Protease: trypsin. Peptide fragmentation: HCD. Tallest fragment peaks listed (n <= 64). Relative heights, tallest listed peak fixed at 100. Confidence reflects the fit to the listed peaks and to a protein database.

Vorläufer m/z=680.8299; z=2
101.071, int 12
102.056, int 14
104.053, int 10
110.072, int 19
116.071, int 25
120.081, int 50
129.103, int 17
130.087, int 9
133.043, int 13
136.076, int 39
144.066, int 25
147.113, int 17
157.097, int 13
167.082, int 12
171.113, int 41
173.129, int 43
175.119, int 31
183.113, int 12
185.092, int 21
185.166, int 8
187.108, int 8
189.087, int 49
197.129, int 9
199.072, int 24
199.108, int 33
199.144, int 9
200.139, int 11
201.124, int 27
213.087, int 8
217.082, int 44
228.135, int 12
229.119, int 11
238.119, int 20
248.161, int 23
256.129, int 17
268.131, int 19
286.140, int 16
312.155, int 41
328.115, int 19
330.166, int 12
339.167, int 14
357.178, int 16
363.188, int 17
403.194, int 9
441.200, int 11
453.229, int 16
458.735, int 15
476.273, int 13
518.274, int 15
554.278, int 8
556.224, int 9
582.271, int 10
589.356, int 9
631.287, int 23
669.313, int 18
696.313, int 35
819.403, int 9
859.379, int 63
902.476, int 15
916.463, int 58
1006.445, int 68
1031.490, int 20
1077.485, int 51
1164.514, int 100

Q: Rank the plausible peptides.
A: DTLDPDDLLDTK - 0.99

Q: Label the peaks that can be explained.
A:
- y1, 147.11
- y2, 248.16
- y3, 363.19
- y4, 476.27
- y5, 589.36
- y7, 819.40
- y8, 916.46
- y8^2+, 458.74
- y9, 1031.49
- b2, 217.08
- b3, 330.17
- y1-18, 129.10
- y1-17, 130.09
- b2-18, 199.07
- b3-18, 312.16
- a2, 189.09
- int. DPD, 328.12
- int. LDPD, 441.20
- int. PDDLL, 554.28
- int. PDDLLD, 669.31
Looks chimeric with: TPSAFYNEFMR/2 at m/z 681.81, with y1 175.12, b2 199.11, b3 286.14, b4 357.18, y3 453.23, y4 582.27, y5 696.31, y6 859.38, y7 1006.45, y8 1077.49, y9 1164.51